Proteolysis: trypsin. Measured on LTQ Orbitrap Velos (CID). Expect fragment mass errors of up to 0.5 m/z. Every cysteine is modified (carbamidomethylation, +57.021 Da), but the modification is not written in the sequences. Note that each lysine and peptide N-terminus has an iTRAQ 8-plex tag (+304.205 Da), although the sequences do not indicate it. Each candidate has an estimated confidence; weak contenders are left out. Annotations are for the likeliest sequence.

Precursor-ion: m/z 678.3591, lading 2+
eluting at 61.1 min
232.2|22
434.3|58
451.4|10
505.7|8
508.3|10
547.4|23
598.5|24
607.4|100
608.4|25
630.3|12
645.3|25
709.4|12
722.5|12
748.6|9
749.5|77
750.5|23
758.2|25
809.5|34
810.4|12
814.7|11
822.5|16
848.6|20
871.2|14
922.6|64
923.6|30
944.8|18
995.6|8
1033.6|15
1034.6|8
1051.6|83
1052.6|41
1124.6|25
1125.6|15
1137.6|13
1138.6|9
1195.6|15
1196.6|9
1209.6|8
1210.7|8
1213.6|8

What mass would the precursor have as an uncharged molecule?
The calculation (m/z − 1.00728) × 2 returns 1354.704 Da.

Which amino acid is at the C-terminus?
R, arginine.

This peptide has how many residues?
It has 9 residues.

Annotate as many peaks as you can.
232.2 y2 +GR | 508.3 y4 +FE | 607.4 y5 +V | 722.5 y6 +D | 809.5 y7 +S | 922.6 y8 +I | 434.3 b1 +E | 547.4 b2 +I | 749.5 b4 +SD | 848.6 b5 +V | 995.6 b6 +F | 1124.6 b7 +E | 608.4 y5 isotope | 750.5 b4 isotope | 810.4 y7 isotope | 923.6 y8 isotope | 1125.6 b7 isotope

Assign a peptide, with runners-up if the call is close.
EISDVFEGR (prob. 99%)

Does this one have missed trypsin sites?
Missed cleavages: none.

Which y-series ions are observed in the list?
y2, y4, y5, y6, y7 and y8.

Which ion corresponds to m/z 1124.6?
m/z: 1124.6 | Ion: b7 | Description: the first 7 residues (EISDVFE), charge 1+

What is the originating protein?
Alpha-catulin (Ctnnal1, D4A739, Rattus norvegicus), residues 520 to 528.